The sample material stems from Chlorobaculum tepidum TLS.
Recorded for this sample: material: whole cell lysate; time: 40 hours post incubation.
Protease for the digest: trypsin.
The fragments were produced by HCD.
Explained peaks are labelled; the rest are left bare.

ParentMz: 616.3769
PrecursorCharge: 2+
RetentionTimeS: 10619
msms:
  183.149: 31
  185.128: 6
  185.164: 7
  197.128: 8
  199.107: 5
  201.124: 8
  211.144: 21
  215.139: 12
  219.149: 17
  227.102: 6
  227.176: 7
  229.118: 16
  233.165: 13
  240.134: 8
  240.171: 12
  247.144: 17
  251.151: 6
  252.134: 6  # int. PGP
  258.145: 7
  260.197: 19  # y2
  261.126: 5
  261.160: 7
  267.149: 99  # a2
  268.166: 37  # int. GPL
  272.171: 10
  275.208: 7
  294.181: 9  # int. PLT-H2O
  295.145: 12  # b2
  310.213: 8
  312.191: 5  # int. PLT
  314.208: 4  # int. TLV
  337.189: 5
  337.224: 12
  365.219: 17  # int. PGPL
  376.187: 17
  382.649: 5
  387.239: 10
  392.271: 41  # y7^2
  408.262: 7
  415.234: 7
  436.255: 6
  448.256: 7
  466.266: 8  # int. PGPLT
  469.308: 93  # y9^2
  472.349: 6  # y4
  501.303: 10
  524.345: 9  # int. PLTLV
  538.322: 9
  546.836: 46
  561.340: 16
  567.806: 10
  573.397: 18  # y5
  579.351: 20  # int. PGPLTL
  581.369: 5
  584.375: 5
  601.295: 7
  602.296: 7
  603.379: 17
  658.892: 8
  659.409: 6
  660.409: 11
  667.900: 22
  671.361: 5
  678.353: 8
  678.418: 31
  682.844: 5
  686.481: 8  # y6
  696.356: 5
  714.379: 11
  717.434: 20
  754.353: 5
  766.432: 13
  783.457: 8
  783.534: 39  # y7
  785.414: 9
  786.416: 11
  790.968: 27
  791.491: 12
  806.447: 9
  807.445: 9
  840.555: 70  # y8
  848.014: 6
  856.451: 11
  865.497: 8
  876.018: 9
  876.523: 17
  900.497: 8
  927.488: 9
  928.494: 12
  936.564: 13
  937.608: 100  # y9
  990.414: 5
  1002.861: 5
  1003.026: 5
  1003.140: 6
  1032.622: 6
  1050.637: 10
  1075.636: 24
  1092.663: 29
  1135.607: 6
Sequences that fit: {"FFPGPLTLVLK": 0.99}
Modified residues: none | Formula: C63H98N12O13 | Monoisotopic mass: 1230.7376 Da | Share of listed intensity explained: 41% | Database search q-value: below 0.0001 | Source protein: Threonylcarbamoyl-AMP synthase (CT1715, Q8KBR8) | Organism: Chlorobaculum tepidum | Neutral mass: 1230.739 Da